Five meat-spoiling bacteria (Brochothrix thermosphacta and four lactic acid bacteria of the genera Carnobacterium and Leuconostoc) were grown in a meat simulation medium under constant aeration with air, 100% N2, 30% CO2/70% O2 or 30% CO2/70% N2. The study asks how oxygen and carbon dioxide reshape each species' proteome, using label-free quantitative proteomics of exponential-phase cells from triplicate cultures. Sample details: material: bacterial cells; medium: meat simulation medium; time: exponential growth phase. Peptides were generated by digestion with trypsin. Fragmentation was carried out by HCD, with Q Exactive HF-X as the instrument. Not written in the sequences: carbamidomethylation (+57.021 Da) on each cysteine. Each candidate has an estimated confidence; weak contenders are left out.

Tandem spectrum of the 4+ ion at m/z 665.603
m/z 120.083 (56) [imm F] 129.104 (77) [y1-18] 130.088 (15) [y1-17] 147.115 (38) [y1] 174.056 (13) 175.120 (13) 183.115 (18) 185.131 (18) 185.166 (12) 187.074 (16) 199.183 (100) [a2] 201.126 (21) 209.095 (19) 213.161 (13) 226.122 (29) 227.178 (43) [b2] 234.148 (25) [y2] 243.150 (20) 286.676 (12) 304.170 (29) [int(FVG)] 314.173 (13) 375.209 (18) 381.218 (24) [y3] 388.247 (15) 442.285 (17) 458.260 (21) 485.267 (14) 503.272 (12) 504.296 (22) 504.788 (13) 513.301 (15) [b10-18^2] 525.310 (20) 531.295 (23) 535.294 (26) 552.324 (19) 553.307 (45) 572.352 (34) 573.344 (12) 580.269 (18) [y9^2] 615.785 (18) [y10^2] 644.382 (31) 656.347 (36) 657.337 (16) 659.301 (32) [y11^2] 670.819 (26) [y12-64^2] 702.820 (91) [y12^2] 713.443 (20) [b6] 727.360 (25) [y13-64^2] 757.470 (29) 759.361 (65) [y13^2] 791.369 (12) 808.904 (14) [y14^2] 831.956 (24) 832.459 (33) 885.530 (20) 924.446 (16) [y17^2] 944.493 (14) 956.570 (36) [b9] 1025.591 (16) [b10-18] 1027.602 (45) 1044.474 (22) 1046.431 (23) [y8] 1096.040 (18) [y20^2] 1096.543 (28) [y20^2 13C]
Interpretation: LLNKPFVGSSVLSSALCM[Oxidation]DKDFSK (confidence 99%)
Formula: C117H191N29O37S2 | Backbone bonds with an ion: 15 of 23 | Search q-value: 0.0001 | Observed mass: 2658.383 Da